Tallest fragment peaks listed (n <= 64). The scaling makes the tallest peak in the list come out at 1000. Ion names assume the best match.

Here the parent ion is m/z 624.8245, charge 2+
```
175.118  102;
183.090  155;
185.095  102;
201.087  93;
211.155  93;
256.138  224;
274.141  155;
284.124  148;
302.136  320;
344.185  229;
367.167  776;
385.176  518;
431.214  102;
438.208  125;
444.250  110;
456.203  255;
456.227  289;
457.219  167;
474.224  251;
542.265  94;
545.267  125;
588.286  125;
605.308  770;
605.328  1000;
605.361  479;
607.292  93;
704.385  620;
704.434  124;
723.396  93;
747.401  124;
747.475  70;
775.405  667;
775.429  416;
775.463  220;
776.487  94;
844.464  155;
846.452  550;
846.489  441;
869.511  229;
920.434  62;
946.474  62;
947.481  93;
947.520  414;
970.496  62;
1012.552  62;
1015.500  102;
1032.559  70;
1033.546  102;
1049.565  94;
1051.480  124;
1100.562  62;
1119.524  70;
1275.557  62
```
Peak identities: 175.12 (y1 +R) | 605.33 (y4 +PFW) | 704.39 (y5 +V) | 775.43 (y6 +A) | 846.45 (y7 +A) | 947.52 (y8 +T) | 201.09 (b2 +[Acetyl]-SA) | 302.14 (b3 +T) | 474.22 (b5 +TA) | 545.27 (b6 +A) | 344.19 (y2-NH3) | 588.29 (y4-NH3) | 284.12 (b3-H2O) | 385.18 (b4-H2O) | 456.20 (b5-H2O) | 723.40 (b8-H2O) | 274.14 (a3) | 431.21 (internal PFW)
Sequence: [Acetyl]-SATTAAVPFWR
Confidence: 0.99
PTMs: acetylation on the N-terminus | Precursor mass error: +3.7 ppm | Cleavages seen: 7 of 10 | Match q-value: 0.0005 | Observed mass: 1247.634 Da

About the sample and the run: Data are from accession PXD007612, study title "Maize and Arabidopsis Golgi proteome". Organisms in this study: Arabidopsis thaliana and Zea mays. The peptides come from proteins digested with trypsin. Instrument for these spectra: TripleTOF 5600.